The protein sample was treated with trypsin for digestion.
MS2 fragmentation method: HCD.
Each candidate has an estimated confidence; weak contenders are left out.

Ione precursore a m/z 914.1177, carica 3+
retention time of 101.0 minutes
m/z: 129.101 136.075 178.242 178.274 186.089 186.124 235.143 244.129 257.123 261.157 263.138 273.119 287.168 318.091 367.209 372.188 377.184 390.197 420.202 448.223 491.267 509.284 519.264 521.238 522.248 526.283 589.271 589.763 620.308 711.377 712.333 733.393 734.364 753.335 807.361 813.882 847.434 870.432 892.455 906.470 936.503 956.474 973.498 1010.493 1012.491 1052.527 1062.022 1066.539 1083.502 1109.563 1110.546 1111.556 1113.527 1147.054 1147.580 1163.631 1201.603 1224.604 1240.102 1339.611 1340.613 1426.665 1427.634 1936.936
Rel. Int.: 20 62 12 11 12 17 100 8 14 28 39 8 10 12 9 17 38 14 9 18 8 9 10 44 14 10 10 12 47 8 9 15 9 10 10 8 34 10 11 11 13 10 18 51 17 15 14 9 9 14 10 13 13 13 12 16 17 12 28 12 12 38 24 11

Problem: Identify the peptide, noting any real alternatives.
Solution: {"YVNAATGKPAPMISDDVYNIVMENK": "almost certain"}

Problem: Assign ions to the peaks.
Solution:
261.157	y2
390.197	y3
521.238	y4
733.393	y6
847.434	y7
1010.493	y8
1109.563	y9
1224.604	y10
1339.611	y11
1426.665	y12
1111.556	y20²⁺
1147.054	y21²⁺
263.138	b2
377.184	b3
448.223	b4
519.264	b5
620.308	b6
973.498	b10
1201.603	b12
1110.546	b21²⁺
129.101	y1-H2O
244.129	y2-NH3
372.188	y3-H2O
956.474	b10-NH3
1052.527	b20-NH3²⁺
235.143	a2
186.089	internal NA
186.124	internal GK
257.123	internal NAA
318.091	internal SDD
136.075	immonium Y
1340.613	y11 M+1

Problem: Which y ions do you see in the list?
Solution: y2, y3, y4, y6, y7, y8, y9, y10, y11, y12, y20 and y21.

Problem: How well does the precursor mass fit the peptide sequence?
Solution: Taking 914.1155 as the calculated m/z, the error equals +2.4 ppm.